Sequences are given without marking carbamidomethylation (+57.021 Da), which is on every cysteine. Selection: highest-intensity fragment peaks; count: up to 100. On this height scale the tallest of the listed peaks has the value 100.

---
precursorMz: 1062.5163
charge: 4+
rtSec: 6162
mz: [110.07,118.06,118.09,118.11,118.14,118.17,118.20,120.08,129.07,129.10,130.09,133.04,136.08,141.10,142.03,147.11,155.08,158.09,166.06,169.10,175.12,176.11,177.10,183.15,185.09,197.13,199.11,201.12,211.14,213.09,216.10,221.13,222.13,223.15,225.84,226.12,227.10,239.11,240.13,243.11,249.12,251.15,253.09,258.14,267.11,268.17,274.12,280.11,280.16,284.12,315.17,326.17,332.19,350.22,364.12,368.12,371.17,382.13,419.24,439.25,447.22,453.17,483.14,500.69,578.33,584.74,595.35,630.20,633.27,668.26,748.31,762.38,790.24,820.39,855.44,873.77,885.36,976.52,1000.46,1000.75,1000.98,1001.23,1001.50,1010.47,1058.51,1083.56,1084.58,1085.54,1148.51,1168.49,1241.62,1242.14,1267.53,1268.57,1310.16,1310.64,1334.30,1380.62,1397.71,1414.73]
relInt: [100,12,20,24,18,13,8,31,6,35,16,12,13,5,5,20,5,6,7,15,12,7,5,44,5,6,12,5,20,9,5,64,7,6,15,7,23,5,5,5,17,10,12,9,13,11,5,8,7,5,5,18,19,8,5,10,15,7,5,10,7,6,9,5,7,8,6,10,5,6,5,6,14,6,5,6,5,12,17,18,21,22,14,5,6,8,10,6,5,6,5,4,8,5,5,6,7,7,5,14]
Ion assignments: -
ID: no confident match

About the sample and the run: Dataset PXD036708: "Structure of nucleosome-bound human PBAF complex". The analysed material came from Homo sapiens. Sample conditions: strain: Expi293F; material: purified recombinant PBAF complex bound to acetylated nucleosome; treatment: DSS cross-linking with ADP-BeF3. The digestion used trypsin. Fragment spectra were generated by HCD and measured on Q Exactive.